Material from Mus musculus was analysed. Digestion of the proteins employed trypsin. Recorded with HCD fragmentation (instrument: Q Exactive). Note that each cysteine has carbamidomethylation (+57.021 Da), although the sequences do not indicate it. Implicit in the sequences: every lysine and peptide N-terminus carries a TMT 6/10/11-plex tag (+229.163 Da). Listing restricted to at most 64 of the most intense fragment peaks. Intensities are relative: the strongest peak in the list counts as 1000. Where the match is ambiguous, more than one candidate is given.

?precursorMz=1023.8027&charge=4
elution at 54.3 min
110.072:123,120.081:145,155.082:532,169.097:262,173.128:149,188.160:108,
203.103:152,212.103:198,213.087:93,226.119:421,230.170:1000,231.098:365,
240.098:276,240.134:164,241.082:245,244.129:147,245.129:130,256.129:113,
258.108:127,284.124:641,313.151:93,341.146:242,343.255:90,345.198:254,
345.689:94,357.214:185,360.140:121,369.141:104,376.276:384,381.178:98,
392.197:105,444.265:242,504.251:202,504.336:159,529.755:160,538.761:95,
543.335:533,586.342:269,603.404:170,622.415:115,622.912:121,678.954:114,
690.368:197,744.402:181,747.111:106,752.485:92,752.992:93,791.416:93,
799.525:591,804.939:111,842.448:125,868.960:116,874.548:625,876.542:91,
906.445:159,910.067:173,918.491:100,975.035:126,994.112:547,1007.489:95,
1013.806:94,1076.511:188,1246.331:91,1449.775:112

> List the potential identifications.
DVVM[Oxidation]TDTSITEEQAGPGEPAAPFFISKPVVQK (very strong)

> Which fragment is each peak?
| m/z | ion |
|---|---|
| 120.081 | Imm-F |
| 212.103 | internal GPG |
| 226.119 | internal AGP |
| 230.170 | whole tag |
| 240.134 | internal PAA |
| 284.124 | internal PGE |
| 341.146 | internal GPGE |
| 345.198 | b1 |
| 360.140 | internal TEE |
| 376.276 | y1 |
| 381.178 | internal PGEP |
| 392.197 | internal PFF |
| 444.265 | b2 |
| 504.336 | y2 |
| 543.335 | b3 |
| 603.404 | y3 |
| 622.415 | y7++ |
| 622.912 | y7++ iso1 |
| 678.954 | y8++ |
| 690.368 | b4 |
| 752.485 | y9++ |
| 752.992 | y9++ iso1 |
| 791.416 | b5 |
| 799.525 | y5 |
| 842.448 | b6-CH4SO |
| 874.548 | y11++ |
| 906.445 | b6 |
| 910.067 | y12++ |
| 994.112 | y14++ |
| 1007.489 | b7 |
| 1076.511 | b8-H2O |